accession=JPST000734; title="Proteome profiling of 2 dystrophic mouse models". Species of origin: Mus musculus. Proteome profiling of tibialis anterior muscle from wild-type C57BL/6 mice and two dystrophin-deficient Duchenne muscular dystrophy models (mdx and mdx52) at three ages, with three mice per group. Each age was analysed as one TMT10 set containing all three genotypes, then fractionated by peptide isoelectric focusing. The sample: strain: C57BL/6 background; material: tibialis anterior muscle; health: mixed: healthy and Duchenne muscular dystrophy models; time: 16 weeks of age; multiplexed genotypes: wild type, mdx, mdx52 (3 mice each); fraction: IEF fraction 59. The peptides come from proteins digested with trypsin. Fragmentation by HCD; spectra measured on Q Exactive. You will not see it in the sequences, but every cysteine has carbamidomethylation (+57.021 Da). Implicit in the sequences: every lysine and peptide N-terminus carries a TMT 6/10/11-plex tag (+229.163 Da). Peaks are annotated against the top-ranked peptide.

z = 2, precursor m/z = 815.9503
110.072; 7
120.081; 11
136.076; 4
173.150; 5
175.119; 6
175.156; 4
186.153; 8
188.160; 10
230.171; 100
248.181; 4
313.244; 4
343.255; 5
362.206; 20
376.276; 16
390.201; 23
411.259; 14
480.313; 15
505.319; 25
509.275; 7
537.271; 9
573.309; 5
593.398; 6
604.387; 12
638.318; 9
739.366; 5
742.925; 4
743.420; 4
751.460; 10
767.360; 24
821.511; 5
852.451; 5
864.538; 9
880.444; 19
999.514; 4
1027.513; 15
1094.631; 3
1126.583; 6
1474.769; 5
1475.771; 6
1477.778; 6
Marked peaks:
  505.319 y2
  604.387 y3
  751.460 y4
  864.538 y5
  1094.631 y7
  390.201 b1
  537.271 b2
  638.318 b3
  767.360 b4
  880.444 b5
  1027.513 b6
  1126.583 b7
  362.206 a1
  509.275 a2
  739.366 a4
  852.451 a5
  999.514 a6
  120.081 Imm-F
  230.171 cleaved tag
Peptide call: CFTELFVKE
Confidence: very strong
Chemical formula: C70[13C]8H121N13[15N]2O20S | Theoretical neutral mass: 1629.8842 Da | Share of listed intensity explained: 69% | From protein: Myosin-binding protein C, fast-type (Mybpc2, Q5XKE0) | Protein positions: 330-338 | Species: Mus musculus | Peptide ends: one end was not made by the enzyme | Residues the ladder does not order: K8-E9